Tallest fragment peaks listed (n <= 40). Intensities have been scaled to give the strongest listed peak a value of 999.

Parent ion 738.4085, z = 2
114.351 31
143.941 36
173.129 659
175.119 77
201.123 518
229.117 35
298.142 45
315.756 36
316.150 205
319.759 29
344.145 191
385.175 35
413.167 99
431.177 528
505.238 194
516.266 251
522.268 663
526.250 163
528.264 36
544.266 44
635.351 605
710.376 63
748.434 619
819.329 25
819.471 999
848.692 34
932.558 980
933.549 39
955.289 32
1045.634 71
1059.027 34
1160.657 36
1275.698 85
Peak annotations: 175.119 [y1+ +R], 522.268 [y4+ +PSY], 635.351 [y5+ +L], 748.434 [y6+ +I], 819.471 [y7+ +A], 932.558 [y8+ +L], 1045.634 [y9+ +I], 1160.657 [y10+ +D], 1275.698 [y11+ +D], 201.123 [b2+ +SL], 316.150 [b3+ +D], 431.177 [b4+ +D], 544.266 [b5+ +I], 505.238 [y4-NH3+], 298.142 [b3-H2O+], 413.167 [b4-H2O+], 526.250 [b5-H2O+], 710.376 [b7-H2O+], 173.129 [a2+], 516.266 [a5+], 229.117 [int. LD], 344.145 [int. LDD]
Candidates, best first:
1) SLDDILAILPSYR (almost certain, 99%)
Formula: C67H110N16O21
Calculated monoisotopic mass: 1474.8031 Da
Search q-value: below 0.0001
Protein match: Putative TatD-like deoxyribonuclease (NVIE_010160, A0A060HPW8)
Location: 136-148
Species: Nitrososphaera viennensis
Observed mass: 1474.802 Da

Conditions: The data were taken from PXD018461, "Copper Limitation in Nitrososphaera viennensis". Organism(s): Nitrososphaera viennensis EN76. The sample: strain: EN76; material: cells; treatment: copper limitation (TETA chelator); time: 13 days; extract: TRIzol protein extract. The protein sample was treated with trypsin for digestion. Acquisition was done on Q Exactive Plus. The software merged each recognised isotope cluster into one peak at charge 1.